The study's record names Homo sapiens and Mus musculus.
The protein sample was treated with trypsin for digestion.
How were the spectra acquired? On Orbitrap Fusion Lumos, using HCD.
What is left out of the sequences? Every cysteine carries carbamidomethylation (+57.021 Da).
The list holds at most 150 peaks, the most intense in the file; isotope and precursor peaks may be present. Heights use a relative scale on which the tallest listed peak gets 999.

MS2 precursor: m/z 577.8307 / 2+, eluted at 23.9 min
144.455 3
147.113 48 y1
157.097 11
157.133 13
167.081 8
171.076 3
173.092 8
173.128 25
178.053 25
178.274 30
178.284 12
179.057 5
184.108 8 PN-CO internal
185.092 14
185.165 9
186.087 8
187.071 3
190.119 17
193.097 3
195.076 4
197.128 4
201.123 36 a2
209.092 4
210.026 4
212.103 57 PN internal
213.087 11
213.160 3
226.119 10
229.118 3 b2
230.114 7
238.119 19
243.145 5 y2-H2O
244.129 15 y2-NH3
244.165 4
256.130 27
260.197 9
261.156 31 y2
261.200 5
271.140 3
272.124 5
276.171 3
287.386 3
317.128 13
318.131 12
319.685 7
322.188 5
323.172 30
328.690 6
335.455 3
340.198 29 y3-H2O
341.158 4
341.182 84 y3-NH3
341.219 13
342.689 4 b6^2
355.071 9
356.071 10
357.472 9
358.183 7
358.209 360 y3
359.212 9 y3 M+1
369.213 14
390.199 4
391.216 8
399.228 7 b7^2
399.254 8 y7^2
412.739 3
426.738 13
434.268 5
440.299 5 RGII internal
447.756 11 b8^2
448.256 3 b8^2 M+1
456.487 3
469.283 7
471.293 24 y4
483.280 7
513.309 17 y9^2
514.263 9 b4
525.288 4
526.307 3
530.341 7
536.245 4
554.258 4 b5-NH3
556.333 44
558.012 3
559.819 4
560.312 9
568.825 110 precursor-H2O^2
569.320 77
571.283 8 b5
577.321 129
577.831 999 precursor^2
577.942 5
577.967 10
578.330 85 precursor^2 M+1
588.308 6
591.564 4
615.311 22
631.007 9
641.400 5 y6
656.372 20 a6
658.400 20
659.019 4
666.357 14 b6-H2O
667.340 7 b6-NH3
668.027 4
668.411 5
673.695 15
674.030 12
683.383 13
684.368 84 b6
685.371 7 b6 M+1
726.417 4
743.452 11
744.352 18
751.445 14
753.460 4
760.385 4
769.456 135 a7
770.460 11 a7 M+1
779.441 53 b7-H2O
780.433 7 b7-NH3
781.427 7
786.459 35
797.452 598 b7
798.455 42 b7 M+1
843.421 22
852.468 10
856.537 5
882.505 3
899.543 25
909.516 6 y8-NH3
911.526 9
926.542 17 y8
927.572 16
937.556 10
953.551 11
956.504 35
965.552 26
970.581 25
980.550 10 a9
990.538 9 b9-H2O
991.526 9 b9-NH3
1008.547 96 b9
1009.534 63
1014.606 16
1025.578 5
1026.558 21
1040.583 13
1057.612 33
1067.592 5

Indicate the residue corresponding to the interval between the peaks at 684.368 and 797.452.
The peaks are 113.084 apart, matching leucine or isoleucine (L/I) with residue mass 113.084.

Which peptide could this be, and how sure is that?
EVERGIIPNK (99%)
Apparently also in the isolation window: TVIVEPQGGEK/2 at m/z 578.81, with y4 (390.199), y6 (615.311), y7 (744.352), y8 (843.421), y9 (956.504)